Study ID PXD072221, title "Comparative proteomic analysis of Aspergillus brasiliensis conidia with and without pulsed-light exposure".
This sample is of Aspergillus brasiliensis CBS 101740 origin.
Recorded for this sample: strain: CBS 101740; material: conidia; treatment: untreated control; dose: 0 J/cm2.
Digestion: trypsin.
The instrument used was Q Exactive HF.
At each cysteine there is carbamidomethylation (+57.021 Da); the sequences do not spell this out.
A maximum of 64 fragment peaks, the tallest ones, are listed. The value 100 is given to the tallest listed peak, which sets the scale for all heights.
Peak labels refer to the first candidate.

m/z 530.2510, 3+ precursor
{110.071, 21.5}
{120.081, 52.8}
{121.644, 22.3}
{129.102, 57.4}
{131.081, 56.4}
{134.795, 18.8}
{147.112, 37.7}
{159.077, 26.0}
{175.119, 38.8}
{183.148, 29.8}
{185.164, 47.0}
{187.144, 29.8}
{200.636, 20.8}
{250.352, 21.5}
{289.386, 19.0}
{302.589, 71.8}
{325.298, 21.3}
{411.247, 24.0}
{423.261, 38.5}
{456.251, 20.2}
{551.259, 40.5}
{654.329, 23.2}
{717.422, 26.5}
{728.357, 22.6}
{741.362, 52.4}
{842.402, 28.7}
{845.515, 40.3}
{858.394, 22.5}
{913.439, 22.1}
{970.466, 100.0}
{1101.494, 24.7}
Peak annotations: 970.466 y9; 131.081 a2; 741.362 y6; 551.259 y10++; 175.119 y1; 842.402 y7; 159.077 b2; 1101.494 y10; 411.247 y3; 654.329 y5; 913.439 y8; 110.071 Imm-H
Putative peptide: ASDTLMGATSQDVHR
Match probability: 99%
Calculated monoisotopic mass: 1587.7311 Da; Precursor error: +0.0 ppm; Explained intensity: 42%; Backbone bonds with an ion: 9 of 14; Protein's organism: Aspergillus brasiliensis; Precursor neutral mass: 1587.731 Da